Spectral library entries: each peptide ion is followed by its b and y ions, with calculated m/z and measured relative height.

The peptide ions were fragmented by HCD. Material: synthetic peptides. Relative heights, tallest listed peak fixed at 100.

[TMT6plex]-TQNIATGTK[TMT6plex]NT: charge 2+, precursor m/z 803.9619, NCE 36
331.218 36 b1
459.276 35 b2
573.319 86 b3
574.827 5 y9^2
591.366 16 y3
686.403 66 b4
687.411 36 b9^2
692.414 12 y4
744.433 44 b10^2
749.435 59 y5
757.441 59 b5
850.483 56 y6
858.488 30 b6
915.510 21 b7
921.520 100 y7
1016.557 27 b8
1034.604 26 y8
1148.647 25 y9
1276.706 27 y10

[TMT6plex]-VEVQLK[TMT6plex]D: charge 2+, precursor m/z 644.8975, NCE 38
329.239 67 b1
416.260 3 y5^2
458.281 100 b2
491.303 50 y2
557.350 53 b3
578.379 75 b6^2
604.387 37 y3
685.408 65 b4
732.445 34 y4
798.492 35 b5
831.514 35 y5
960.556 53 y6

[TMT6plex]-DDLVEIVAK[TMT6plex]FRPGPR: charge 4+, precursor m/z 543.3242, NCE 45
175.119 14 y1
272.172 2 y2
345.197 11 b1
365.211 1 y6^2
419.598 3 y9^3
426.246 27 y4
457.293 8 y10^3
460.224 100 b2
500.307 3 y11^3
533.330 4 y12^3
571.024 4 y13^3
573.308 68 b3
579.359 7 y8^2
582.347 2 y5
609.367 3 y14^3
628.893 11 y9^2
666.059 3 b14^3
672.377 46 b4
685.435 9 y10^2
721.437 3 b9^2
749.956 13 y11^2
799.491 7 y12^2
801.419 34 b5
913.546 3 y14^2
914.503 5 b6
1084.609 3 b8

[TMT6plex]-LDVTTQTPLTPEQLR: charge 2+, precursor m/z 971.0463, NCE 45
175.119 28 y1
288.203 5 y2
343.254 20 b1
416.262 12 y3
458.281 100 b2
557.350 20 b3
642.357 13 y5
658.397 16 b4
743.405 3 y6
759.445 8 b5
887.504 7 b6
953.541 8 y8
988.551 3 b7
1054.589 1 y9
1283.695 1 y11
1483.812 1 y13

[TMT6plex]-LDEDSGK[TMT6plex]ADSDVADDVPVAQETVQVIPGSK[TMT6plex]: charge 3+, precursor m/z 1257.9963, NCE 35
343.254 3 b1
376.276 8 y1
458.281 7 b2
463.308 3 y2
520.329 3 y3
587.324 2 b3
617.382 100 y4
695.367 14 b9^2
702.351 11 b4
730.466 23 y5
796.396 20 b11^2
829.534 7 y6
845.930 4 b12^2
881.449 4 b13^2
938.962 14 b14^2
957.593 9 y7
996.476 53 b15^2
1046.010 25 b16^2
1056.661 5 y8
1094.536 4 b17^2
1144.071 7 b18^2
1157.709 5 y9
1179.589 3 b19^2
1203.662 2 b7
1243.619 3 b20^2
1274.699 1 b8
1286.752 2 y10
1308.140 3 b21^2
1358.664 1 b22^2
1389.726 7 b9
1408.198 2 b23^2
1414.810 2 y11
1472.227 1 b24^2
1485.847 2 y12
1521.761 1 b25^2
1591.785 4 b11
1681.969 2 y14
1690.854 1 b12
1876.918 2 b14
1991.945 5 b15

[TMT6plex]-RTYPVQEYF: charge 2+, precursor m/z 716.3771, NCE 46
166.086 29 y1
329.150 10 y2
374.221 100 b4^2
386.271 28 b1
423.755 29 b5^2
487.319 12 b2
487.785 35 b6^2
650.382 33 b3
747.435 22 b4
846.503 47 b5
974.562 13 b6
1103.605 6 b7

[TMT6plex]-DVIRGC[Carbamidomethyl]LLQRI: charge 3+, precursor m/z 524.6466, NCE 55
132.102 3 y1
288.203 4 y2
345.197 100 b1
357.229 8 b4^2
385.740 6 b5^2
416.262 46 y3
430.245 1 y7^2
444.266 47 b2
465.755 13 b6^2
508.295 25 y8^2
522.297 3 b7^2
529.346 15 y4
557.350 13 b3
564.837 4 y9^2
642.430 2 y5
770.472 1 b5
859.482 5 y7

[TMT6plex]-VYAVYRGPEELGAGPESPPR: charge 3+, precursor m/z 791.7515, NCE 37
175.119 22 y1
272.172 9 y2
329.239 49 b1
341.680 5 y6^2
369.224 42 y3
456.257 100 y4
491.290 38 b6^2
492.302 21 b2
519.800 9 b7^2
563.339 35 b3
585.299 5 y5
632.848 27 b9^2
662.407 44 b4
668.331 2 y13^2
682.352 16 y6
697.369 28 b10^2
739.373 22 y7
753.911 7 b11^2
774.892 3 y15^2
810.410 12 y8
817.941 20 b13^2
825.471 16 b5
846.451 41 b14^2
856.424 5 y16^2
867.432 36 y9
894.978 3 b15^2
905.958 5 y17^2
941.476 11 y18^2
959.499 36 b16^2
980.516 24 y10
1003.015 16 b17^2
1023.008 27 y19^2
1100.068 6 b19^2
1109.559 85 y11
1238.601 3 y12
1335.654 8 y13
1392.675 14 y14